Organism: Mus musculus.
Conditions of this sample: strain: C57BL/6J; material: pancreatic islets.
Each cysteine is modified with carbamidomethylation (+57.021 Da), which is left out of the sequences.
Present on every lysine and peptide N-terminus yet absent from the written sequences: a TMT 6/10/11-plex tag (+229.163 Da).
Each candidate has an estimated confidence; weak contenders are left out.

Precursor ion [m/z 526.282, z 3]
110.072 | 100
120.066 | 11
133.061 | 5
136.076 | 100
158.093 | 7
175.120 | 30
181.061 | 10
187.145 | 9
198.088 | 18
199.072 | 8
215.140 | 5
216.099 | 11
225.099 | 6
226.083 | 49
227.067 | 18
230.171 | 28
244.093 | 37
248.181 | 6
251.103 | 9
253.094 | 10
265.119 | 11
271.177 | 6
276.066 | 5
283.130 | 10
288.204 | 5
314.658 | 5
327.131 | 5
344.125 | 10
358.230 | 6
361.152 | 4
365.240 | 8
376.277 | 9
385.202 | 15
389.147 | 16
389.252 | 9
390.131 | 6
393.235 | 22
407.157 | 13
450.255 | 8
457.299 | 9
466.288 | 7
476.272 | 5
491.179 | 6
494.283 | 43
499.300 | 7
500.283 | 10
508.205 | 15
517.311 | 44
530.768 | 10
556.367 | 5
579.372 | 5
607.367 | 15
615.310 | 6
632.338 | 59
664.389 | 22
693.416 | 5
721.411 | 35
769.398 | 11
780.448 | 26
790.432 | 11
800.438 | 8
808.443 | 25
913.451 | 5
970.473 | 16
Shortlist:
* YTLGGSHN(+0.98)QTIR (almost certain, 99%)
Mods: deamidation on N8
Formula: C65[13C]4H110N19[15N]O22
Explained intensity: 73%
Cleavages seen: 11 of 11
Measured neutral mass: 1575.824 Da
Assigned peaks: y1 = 175.120; y2 = 288.204; y3 = 389.252; y4 = 517.311; y5 = 632.338; y6 = 769.398; y6²⁺ = 385.202; y8 = 913.451; y9 = 970.473; b1 = 393.235; b2 = 494.283; b3 = 607.367; b4 = 664.389; b5 = 721.411; b6 = 808.443; b8²⁺ = 530.768; y1-NH3 = 158.093; y2-NH3 = 271.177; y4-H2O = 499.300; y4-NH3 = 500.283; y5-NH3 = 615.310; b2-H2O = 476.272; b6-H2O = 790.432; a1 = 365.240; a2 = 466.288; a3 = 579.372; a5 = 693.416; a6 = 780.448; internal TL-CO = 187.145; internal TL = 215.140; internal N(+0.98)Q-CO = 216.099; internal SH = 225.099; internal N(+0.98)Q = 244.093; internal HN(+0.98) = 253.094; H immonium = 110.072; Y immonium = 136.076; whole tag = 230.171